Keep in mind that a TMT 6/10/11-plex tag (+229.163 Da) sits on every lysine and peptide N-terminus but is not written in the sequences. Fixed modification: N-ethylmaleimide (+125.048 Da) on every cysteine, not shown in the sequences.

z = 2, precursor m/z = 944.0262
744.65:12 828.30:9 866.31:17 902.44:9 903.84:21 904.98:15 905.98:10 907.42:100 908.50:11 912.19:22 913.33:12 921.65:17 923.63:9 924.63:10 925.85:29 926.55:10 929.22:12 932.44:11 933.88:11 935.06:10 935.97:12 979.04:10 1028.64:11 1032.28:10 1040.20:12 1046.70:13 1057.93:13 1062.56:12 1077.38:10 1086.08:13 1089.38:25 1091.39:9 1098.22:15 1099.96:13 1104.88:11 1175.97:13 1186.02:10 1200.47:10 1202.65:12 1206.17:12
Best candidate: AALEALGSCLNNK
Match confidence: fairly high
Lower-ranked matches: n/a
Chemical formula: C76[13C]8H141N19[15N]2O25S
Mass error: +2.2 ppm
Bond coverage: 2 of 12
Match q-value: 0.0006
Fragment annotation:
y7+	1089.38
y8+	1202.65
b8-H2O+	924.63

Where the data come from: The sample analysed here came from Mus musculus. The digesting enzyme was trypsin. Data were collected with CID fragmentation on LTQ Orbitrap Velos. Low-resolution MS/MS; allow 0.5 m/z on fragment masses.